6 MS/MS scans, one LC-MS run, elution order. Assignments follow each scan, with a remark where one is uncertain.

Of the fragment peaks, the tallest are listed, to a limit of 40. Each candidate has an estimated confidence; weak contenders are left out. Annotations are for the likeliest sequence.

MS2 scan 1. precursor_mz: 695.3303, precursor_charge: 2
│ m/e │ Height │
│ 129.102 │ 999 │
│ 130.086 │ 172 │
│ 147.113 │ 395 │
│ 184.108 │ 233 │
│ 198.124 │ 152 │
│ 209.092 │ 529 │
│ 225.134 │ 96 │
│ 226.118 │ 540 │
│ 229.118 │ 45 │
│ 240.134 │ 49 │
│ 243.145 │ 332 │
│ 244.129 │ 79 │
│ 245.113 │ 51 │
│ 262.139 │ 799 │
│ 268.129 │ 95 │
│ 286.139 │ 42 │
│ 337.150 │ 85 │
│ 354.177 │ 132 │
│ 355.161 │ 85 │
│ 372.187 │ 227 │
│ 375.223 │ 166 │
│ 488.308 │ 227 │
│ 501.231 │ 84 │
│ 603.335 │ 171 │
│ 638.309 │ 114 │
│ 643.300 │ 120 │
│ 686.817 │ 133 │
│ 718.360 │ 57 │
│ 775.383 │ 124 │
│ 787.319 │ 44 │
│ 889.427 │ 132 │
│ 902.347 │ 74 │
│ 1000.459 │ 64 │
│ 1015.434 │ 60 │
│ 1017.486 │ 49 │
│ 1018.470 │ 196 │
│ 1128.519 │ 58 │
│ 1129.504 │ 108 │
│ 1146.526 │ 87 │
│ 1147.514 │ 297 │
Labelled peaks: 129.102 y1-H2O, 262.139 y2, 226.118 b2-NH3, 147.113 y1, 243.145 b2, 1147.514 y10, 372.187 b3, 488.308 y4, 1018.470 y9, 130.086 y1-NH3, 603.335 y5, 375.223 y3, 686.817 prec-NH3^2+, 889.427 y8, 354.177 b3-H2O, 775.383 y7, 638.309 y11^2+, 1129.504 y10-H2O, 225.134 b2-H2O, 355.161 b3-NH3, 501.231 b4, 244.129 y2-H2O, 902.347 b8, 1000.459 y9-H2O, 1015.434 b9, 1128.519 b10, 718.360 y6, 245.113 y2-NH3, 229.118 internal DL, 787.319 b7
Match: NKEENGN[+0.9840]DLIDK
Estimated confidence: very strong
Molecular formula: C56H92N16O25 | Species: Acetivibrio thermocellus

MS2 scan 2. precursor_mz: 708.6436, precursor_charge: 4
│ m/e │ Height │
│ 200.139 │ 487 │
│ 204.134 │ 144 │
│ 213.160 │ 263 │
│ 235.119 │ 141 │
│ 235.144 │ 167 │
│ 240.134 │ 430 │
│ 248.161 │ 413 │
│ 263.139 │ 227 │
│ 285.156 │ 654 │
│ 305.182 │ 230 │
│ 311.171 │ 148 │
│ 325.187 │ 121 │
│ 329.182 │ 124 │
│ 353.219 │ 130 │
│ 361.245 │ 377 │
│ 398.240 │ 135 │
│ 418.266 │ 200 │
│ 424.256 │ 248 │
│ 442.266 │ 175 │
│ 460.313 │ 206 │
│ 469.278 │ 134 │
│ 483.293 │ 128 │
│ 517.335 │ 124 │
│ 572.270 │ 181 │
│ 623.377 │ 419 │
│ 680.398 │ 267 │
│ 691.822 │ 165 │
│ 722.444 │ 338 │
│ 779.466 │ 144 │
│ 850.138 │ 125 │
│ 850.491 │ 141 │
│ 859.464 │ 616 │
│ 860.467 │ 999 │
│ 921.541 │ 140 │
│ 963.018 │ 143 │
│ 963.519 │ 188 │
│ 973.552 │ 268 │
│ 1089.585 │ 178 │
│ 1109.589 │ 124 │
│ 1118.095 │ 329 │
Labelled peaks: 285.156 b3, 623.377 y5, 248.161 y2, 361.245 y3, 722.444 y6, 1118.095 y19^2+, 460.313 y4, 921.541 y8, 398.240 b4, 469.278 b5, 483.293 internal PGSIK, 1109.589 y19-NH3^2+
Match: GQVLAKPGSIKPH[+57.0215]TYFEAQVYVLTK
Estimated confidence: very weak
Other contenders: GQVLAKPGSIK[+57.0215]PHTYFEAQVYVLTK, very weak; GQVLAK[+57.0215]PGSIKPHTYFEAQVYVLTK, very weak; GQVLAKPGSIKPHTYFE[+57.0215]AQVYVLTK, very weak
Same sequence; the site is what is uncertain.

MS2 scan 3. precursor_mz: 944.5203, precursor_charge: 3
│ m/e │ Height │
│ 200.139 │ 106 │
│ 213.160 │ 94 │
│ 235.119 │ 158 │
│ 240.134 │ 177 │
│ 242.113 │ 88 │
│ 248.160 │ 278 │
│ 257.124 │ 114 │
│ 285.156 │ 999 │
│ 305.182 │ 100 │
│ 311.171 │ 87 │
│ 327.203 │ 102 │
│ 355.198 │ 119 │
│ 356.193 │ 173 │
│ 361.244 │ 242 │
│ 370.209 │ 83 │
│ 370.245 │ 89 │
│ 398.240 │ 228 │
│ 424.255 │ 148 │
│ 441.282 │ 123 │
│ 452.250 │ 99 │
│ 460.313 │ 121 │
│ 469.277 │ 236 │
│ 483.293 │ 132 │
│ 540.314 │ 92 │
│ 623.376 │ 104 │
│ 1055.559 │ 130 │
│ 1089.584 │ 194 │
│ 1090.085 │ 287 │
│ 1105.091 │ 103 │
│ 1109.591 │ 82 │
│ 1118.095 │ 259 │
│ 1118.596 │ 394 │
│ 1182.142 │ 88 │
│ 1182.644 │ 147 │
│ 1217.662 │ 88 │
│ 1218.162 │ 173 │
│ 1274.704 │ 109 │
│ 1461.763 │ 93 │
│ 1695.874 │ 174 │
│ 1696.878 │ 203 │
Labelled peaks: 285.156 b3, 1090.085 y19^2+ isotope, 248.160 y2, 361.244 y3, 469.277 b5, 398.240 b4, 1696.878 y14 isotope, 1089.584 y19^2+, 1695.874 y14, 1218.162 y21^2+ isotope, 235.119 internal PH, 1182.644 y20^2+ isotope, 483.293 internal PGSIK, 1055.559 b19^2+, 441.282 a5, 460.313 y4, 355.198 internal PGSI, 623.376 y5, 1105.091 b20^2+, 452.250 b5-NH3, 213.160 internal VL, 1461.763 y12, 370.245 a4, 1182.142 y20^2+, 1217.662 y21^2+, 242.113 internal PGS
Match: GQVLAK[+57.0215]PGSIKPHTYFEAQVYVLTK
Estimated confidence: very weak
Other contenders: GQVLAKPGSIK[+57.0215]PHTYFEAQVYVLTK, very weak
Same sequence; the site is what is uncertain.

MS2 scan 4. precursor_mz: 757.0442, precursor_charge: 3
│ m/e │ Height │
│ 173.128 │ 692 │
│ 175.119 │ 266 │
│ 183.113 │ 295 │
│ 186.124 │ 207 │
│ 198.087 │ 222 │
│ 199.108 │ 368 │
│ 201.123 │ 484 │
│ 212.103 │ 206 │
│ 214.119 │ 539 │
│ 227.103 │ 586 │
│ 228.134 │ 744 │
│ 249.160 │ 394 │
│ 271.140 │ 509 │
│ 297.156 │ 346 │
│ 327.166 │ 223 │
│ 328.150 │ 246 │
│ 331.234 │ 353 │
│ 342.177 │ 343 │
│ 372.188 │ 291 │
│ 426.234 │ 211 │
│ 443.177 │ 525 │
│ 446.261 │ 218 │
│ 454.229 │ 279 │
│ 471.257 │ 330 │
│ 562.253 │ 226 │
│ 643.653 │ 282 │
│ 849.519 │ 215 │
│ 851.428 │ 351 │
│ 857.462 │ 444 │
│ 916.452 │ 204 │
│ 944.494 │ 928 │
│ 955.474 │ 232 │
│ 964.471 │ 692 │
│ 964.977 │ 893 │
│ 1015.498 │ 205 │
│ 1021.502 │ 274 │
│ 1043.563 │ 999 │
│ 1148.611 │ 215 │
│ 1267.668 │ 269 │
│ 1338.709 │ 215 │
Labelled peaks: 964.977 y16^2+ isotope, 228.134 b3, 964.471 y16^2+, 443.177 internal PETD, 271.140 internal GVN, 331.234 y3, 851.428 y14^2+, 342.177 b4, 1021.502 y17^2+, 1267.668 y10, 328.150 internal PET, 955.474 y16-H2O^2+, 446.261 y4, 1338.709 y11, 849.519 y7, 1148.611 y9-H2O
Match: AGVNPETDFATW[+15.9949]DKFKDALK
Estimated confidence: weak

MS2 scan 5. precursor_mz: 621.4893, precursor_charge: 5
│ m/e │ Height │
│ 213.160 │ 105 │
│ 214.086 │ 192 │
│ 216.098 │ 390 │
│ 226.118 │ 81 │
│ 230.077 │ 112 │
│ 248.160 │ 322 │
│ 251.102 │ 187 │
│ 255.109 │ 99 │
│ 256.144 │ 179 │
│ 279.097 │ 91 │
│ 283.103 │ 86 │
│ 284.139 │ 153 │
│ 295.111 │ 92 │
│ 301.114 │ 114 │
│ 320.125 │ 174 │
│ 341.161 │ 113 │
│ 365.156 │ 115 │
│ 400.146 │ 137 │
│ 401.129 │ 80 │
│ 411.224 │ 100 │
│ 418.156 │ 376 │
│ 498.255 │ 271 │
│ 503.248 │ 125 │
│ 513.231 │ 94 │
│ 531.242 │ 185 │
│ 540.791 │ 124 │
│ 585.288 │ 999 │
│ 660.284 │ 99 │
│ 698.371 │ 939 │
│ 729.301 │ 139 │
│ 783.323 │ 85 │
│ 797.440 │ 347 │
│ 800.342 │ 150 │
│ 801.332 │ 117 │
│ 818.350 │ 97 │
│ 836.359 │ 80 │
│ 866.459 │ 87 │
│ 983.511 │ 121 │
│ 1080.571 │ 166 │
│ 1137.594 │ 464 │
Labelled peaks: 585.288 y5, 698.371 y6, 1137.594 y10, 216.098 b2, 418.156 b4, 797.440 y7, 248.160 y2, 498.255 y4, 251.102 internal SY, 531.242 b5, 320.125 internal FGD, 1080.571 y9, 284.139 y5-H2O^2+, 800.342 b8-H2O, 729.301 b7-H2O, 400.146 b4-H2O, 503.248 a5, 540.791 y9^2+, 983.511 y8, 801.332 b8-NH3, 301.114 internal GDGA, 341.161 internal GPW, 230.077 internal GDG, 213.160 internal VI, 411.224 y3, 660.284 b6, 818.350 b8, 513.231 b5-H2O, 295.111 internal FM[+15.9949], 401.129 b4-NH3
Match: NTSDIESAFGDGAYATAFM[+15.9949]GPWVISSYTK isolated at M+1
Estimated confidence: very strong
Molecular formula: C139H200N32O47S | Species: Acetivibrio thermocellus

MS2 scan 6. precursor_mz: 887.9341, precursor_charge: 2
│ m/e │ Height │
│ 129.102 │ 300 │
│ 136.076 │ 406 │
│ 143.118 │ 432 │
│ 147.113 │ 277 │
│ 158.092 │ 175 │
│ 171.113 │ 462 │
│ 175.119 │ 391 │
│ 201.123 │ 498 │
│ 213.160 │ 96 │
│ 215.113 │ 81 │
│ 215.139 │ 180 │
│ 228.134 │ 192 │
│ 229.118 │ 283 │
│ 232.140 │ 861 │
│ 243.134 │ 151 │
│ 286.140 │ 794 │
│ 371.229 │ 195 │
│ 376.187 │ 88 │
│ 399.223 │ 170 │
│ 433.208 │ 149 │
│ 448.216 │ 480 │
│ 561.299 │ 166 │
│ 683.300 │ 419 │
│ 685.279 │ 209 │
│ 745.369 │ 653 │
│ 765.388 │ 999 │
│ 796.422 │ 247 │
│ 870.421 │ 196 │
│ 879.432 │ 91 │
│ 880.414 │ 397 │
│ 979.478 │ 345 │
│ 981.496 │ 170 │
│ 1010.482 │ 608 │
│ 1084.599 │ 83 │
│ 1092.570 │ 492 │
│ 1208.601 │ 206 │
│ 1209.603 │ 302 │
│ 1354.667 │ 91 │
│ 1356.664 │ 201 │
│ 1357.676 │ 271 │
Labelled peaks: no ion series assigned
Match: none found

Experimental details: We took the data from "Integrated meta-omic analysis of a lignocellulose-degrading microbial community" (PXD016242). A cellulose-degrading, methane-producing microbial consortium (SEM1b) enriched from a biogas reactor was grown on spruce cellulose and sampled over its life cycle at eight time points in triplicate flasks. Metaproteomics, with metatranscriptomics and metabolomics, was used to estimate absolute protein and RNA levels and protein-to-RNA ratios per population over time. Cells separated from substrate by centrifugation, bead-beating lysis, SDS-PAGE with each lane cut into 16 slices, in-gel trypsin digestion, C18 desalting; nanoLC-MS/MS on Q Exactive, 90 min gradient, data-dependent top-10, label-free quantification. Recorded for this sample: organism: SEM1b microbial consortium (Ruminiclostridium thermocellum, Coprothermobacter proteolyticus, Methanothermobacter thermautotrophicus and others); material: cells from culture; medium: spruce cellulose medium; time: 23 h. The protease here was trypsin. Which instrument and fragmentation? Q Exactive and HCD.